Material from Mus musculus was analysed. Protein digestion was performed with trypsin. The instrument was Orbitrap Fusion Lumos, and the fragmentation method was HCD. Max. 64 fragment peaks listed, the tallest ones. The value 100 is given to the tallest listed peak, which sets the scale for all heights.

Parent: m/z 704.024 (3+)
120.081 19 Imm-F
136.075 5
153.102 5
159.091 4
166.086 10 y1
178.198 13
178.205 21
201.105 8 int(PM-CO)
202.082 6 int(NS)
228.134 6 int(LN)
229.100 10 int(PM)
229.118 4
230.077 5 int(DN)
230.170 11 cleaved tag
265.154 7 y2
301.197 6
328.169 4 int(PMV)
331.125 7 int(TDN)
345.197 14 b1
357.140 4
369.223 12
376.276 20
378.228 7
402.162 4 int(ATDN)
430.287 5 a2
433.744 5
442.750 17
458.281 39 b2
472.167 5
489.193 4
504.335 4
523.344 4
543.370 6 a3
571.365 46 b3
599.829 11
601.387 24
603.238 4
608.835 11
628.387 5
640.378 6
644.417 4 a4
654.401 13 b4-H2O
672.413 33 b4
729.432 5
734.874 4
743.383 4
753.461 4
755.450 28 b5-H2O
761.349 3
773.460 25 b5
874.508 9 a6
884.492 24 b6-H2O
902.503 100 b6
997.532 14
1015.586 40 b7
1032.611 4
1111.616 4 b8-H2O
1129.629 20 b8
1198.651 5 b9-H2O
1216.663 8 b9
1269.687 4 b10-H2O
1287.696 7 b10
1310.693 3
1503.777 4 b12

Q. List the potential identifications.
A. [TMT6plex]-DIITTELNSATDNPMVF (99%)

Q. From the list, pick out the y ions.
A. y1 and y2.